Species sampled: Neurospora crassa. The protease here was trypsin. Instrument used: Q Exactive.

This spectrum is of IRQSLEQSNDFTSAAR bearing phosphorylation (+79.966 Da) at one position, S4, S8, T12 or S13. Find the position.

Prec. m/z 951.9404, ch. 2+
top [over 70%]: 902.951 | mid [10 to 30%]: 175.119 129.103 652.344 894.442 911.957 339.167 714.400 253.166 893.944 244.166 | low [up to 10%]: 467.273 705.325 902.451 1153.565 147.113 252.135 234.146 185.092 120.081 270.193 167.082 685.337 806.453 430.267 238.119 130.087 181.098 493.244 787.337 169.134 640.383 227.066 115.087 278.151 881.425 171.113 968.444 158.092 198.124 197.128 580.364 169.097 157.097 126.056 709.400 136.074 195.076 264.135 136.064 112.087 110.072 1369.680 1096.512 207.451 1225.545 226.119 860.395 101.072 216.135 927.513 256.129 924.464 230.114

The modification sits at S4, so the peptide is IRQS(+79.97)LEQSNDFTSAAR. Fits S4, not S8: y9 at 968.444, y10 at 1096.512 and y11 at 1225.545. The observation of y6 at 652.344, y9 at 968.444 and y10 at 1096.512 is consistent with S4 and inconsistent with T12. Agreement with y6 at 652.344, y9 at 968.444 and y10 at 1096.512 is found for S4 but not for S13.

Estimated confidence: firm
Annotation: 101.072 Q immonium, 112.087 R-NH3 immonium, 120.081 F immonium, 158.092 y1-NH3, 175.119 y1, 230.114 internal SAA, 253.166 b2-NH3, 270.193 b2, 467.273 b4-H3PO4, 580.364 b5-H3PO4, 652.344 y6, 709.400 b6-H3PO4, 902.951 precursor-H3PO4²⁺, 968.444 y9, 1096.512 y10, 1153.565 b10-H3PO4, 1225.545 y11